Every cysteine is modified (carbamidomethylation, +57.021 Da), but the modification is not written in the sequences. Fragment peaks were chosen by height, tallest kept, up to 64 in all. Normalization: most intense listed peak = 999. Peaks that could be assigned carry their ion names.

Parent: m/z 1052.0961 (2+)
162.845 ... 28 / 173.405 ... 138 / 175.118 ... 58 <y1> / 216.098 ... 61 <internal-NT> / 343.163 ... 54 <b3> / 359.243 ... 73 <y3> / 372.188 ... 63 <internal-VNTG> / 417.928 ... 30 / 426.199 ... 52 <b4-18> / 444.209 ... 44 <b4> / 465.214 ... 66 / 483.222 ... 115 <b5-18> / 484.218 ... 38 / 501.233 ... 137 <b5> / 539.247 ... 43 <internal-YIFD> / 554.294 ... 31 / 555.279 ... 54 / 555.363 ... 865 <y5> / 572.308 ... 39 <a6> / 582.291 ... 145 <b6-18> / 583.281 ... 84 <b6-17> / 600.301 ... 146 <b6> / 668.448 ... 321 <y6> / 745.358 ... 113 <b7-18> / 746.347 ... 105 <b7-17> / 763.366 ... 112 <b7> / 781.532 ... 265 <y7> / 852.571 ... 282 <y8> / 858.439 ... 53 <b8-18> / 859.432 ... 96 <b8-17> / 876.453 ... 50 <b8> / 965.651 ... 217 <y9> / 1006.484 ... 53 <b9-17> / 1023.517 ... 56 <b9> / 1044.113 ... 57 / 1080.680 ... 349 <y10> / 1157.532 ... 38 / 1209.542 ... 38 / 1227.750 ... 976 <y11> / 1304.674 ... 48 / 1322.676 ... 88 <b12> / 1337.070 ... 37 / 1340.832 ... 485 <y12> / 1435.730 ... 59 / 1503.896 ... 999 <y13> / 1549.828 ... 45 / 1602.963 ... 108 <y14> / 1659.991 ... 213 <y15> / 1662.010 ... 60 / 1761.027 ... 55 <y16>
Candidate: EVNTGVYIFDLALLPVAIR
Reliability: 0.99
PTMs: none
Formula: C99H159N23O27
Precursor error: +0.0 ppm
Share of listed intensity explained: 90%
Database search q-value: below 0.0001
Protein: Bifunctional protein GlmU (glmU2, A0A0D8FUV3)
Measured neutral mass: 2102.178 Da
Order not shown by the fragments: E1-N3, P15-V16, A17-I18

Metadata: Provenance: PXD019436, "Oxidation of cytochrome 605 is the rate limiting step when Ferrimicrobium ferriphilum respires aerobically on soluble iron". Sample source (organism): Ferrimicrobium acidiphilum DSM 19497. Experimental condition: strain: DSM 19497; material: cells. The digest was prepared with trypsin. Which instrument and fragmentation? Orbitrap Fusion and HCD.